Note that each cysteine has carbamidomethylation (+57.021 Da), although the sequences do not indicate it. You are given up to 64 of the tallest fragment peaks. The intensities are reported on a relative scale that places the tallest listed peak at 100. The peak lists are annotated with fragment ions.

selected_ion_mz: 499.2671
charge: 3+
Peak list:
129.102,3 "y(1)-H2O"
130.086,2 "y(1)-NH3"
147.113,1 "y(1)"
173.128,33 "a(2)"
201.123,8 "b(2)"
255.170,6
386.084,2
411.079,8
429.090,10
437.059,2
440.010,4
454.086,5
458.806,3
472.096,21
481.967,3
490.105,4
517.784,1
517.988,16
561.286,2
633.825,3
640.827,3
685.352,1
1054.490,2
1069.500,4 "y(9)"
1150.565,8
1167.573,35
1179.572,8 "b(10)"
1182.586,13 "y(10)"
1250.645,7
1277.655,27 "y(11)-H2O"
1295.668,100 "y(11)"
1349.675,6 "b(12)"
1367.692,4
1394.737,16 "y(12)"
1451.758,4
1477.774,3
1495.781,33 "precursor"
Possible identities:
1. TVLIMELINNVAK plus a calcium ion in place of two protons (+37.947 Da), site not determined - very likely, 90%
Protein match: ATP synthase F(1) complex subunit beta, mitochondrial (ATP5F1B, P06576)
Residues: 213-225

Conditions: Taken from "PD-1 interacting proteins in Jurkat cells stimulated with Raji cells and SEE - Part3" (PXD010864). Sample species: Homo sapiens. Recorded for this sample: strain: Jurkat T cells with Raji B cells; material: cell lysate; extract: Strep-Tactin affinity purification of PD-1 complexes. Cleaved with trypsin. The mass spectrometer used for acquisition was Orbitrap Fusion Lumos. Peaks come from MaxQuant's processed lists, in which most multiply charged fragments are given as 1+.